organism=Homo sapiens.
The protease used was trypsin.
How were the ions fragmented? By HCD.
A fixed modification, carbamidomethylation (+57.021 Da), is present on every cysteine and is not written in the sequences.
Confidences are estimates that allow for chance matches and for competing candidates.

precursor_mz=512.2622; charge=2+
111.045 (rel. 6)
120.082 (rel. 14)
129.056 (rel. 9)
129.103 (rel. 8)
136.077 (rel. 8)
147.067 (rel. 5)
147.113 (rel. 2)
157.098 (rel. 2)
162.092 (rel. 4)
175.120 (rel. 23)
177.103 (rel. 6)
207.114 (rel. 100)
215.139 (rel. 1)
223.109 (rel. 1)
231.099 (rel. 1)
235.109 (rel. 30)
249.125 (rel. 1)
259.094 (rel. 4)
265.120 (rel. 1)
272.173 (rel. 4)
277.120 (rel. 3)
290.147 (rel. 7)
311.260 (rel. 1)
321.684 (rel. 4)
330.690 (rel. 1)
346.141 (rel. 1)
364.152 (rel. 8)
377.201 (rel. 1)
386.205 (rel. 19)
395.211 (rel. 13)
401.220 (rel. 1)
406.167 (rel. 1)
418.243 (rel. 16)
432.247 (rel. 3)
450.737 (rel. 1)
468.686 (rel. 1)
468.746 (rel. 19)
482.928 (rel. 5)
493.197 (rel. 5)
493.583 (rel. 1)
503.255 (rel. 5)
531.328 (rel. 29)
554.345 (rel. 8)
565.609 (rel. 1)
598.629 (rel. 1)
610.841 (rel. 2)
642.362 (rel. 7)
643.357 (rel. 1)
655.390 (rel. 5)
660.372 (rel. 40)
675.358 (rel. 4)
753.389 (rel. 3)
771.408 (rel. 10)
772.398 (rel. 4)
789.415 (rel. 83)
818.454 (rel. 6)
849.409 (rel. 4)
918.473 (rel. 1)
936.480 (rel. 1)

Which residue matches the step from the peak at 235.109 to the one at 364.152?
Delta = 129.043; match: glutamine (Q) with deamidation (residue mass 129.043).

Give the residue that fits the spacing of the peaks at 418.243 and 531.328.
A gap of 113.085 fits leucine or isoleucine (L/I), residue mass 113.084.

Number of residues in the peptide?
Length: 8 residues.

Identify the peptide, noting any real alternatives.
SFQ(deam)ELKDR, probability 99%

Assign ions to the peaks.
120.082 imm. F | 175.120 y1 | 207.114 a2 | 231.099 internal Q(deam)E-CO | 235.109 b2 | 249.125 internal FQ(deam)-CO | 259.094 internal Q(deam)E | 277.120 internal FQ(deam) | 290.147 y2 | 321.684 y5-H2O 2+ | 330.690 y5 2+ | 346.141 b3-H2O | 364.152 b3 | 386.205 y6-H2O 2+ | 395.211 y6 2+ | 401.220 y3-NH3 | 418.243 y3 | 468.746 y7 2+ | 493.197 b4 | 503.255 prec-H2O 2+ | 531.328 y4 | 642.362 y5-H2O | 660.372 y5 | 771.408 y6-H2O | 789.415 y6 | 849.409 b7 | 918.473 y7-H2O | 936.480 y7

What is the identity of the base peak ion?
The ion a2 accounts for m/z 207.114: the first 2 residues (SF), charge 1+, minus CO.

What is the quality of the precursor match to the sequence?
The mass error is +6.4 ppm, as the calculated m/z is 512.2589.

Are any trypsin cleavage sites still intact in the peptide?
1, namely after K6.